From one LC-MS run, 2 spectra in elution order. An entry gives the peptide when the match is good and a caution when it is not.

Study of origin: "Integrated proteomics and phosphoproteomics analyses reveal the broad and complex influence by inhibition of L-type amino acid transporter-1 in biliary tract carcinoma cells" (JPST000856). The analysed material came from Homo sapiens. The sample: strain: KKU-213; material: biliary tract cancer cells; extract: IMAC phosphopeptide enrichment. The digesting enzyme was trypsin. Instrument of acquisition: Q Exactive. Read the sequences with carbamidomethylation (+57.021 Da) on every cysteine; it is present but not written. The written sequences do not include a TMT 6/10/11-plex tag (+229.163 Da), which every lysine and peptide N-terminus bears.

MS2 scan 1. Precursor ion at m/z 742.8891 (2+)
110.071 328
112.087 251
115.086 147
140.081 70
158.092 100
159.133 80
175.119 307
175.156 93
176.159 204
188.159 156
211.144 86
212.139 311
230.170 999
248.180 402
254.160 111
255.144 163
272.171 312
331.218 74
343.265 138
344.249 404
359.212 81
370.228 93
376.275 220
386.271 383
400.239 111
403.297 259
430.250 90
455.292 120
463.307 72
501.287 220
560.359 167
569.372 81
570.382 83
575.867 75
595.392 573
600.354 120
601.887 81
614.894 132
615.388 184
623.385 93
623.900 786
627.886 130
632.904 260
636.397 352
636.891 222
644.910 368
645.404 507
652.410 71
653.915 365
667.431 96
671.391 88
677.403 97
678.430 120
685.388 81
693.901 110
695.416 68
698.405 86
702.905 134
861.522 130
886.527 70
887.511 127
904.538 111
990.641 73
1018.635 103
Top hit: EAAVASS(ph)PSK (prob. 55%); alternatively EAAVAS(ph)SPSK (prob. 35%)
Localization is not certain.
Identified fragments (first sequence):
110.071 328 ?
112.087 251 ?
115.086 147 ?
140.081 70 ?
158.092 100 ?
159.133 80 ?
175.119 307 ?
175.156 93 ?
176.159 204 ?
188.159 156 ?
211.144 86 ?
212.139 311 ?
230.170 999 cleaved tag
248.180 402 ?
254.160 111 ?
255.144 163 ?
272.171 312 ?
331.218 74 a1
343.265 138 ?
344.249 404 ?
359.212 81 b1
370.228 93 ?
376.275 220 y1
386.271 383 ?
400.239 111 ?
403.297 259 ?
430.250 90 b2
455.292 120 ?
463.307 72 y2
501.287 220 b3
560.359 167 y3
569.372 81 ?
570.382 83 ?
575.867 75 ?
595.392 573 ?
600.354 120 b4
601.887 81 ?
614.894 132 ?
615.388 184 ?
623.385 93 ?
623.900 786 ?
627.886 130 ?
632.904 260 ?
636.397 352 ?
636.891 222 ?
644.910 368 ?
645.404 507 ?
652.410 71 ?
653.915 365 ?
667.431 96 ?
671.391 88 b5
677.403 97 ?
678.430 120 ?
685.388 81 ?
693.901 110 p-H3PO4++
695.416 68 ?
698.405 86 ?
702.905 134 ?
861.522 130 ?
886.527 70 ?
887.511 127 ?
904.538 111 ?
990.641 73 ?
1018.635 103 ?

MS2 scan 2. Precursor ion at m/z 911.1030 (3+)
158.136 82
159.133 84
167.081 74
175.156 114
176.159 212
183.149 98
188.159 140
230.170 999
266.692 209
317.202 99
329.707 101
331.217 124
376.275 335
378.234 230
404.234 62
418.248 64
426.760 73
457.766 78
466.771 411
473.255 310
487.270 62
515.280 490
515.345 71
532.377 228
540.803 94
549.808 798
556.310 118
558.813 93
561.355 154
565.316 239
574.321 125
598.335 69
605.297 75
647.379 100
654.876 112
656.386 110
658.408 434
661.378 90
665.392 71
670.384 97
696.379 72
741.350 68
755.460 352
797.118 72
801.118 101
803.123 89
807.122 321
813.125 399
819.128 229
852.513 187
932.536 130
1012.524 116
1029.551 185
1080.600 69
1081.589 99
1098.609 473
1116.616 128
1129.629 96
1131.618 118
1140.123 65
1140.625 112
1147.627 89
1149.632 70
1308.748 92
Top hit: TSS(ph)KESS(ph)PIPS(ph)PTSDRK (prob. 55%); alternatively TSSKES(ph)S(ph)PIPS(ph)PTSDRK (prob. 15%); alternatively TSS(ph)KES(ph)SPIPS(ph)PTSDRK (prob. 10%)
Localization is not certain.
Identified fragments (first sequence):
158.136 82 ?
159.133 84 ?
167.081 74 ?
175.156 114 ?
176.159 212 ?
183.149 98 ?
188.159 140 ?
230.170 999 cleaved tag
266.692 209 y2++
317.202 99 ?
329.707 101 ?
331.217 124 b1
376.275 335 y1
378.234 230 ?
404.234 62 ?
418.248 64 b2
426.760 73 ?
457.766 78 y6-H2O++
466.771 411 y6++
473.255 310 ?
487.270 62 b3-H3PO4
515.280 490 ?
515.345 71 y2-NH3
532.377 228 y2
540.803 94 ?
549.808 798 y8-H3PO4++
556.310 118 ?
558.813 93 ?
561.355 154 ?
565.316 239 ?
574.321 125 ?
598.335 69 ?
605.297 75 ?
647.379 100 ?
654.876 112 y10-H3PO4++
656.386 110 ?
658.408 434 ?
661.378 90 ?
665.392 71 ?
670.384 97 ?
696.379 72 ?
741.350 68 ?
755.460 352 ?
797.118 72 ?
801.118 101 ?
803.123 89 ?
807.122 321 ?
813.125 399 ?
819.128 229 ?
852.513 187 ?
932.536 130 y6
1012.524 116 ?
1029.551 185 ?
1080.600 69 ?
1081.589 99 ?
1098.609 473 y8-H3PO4
1116.616 128 ?
1129.629 96 ?
1131.618 118 ?
1140.123 65 ?
1140.625 112 ?
1147.627 89 ?
1149.632 70 ?
1308.748 92 y10-H3PO4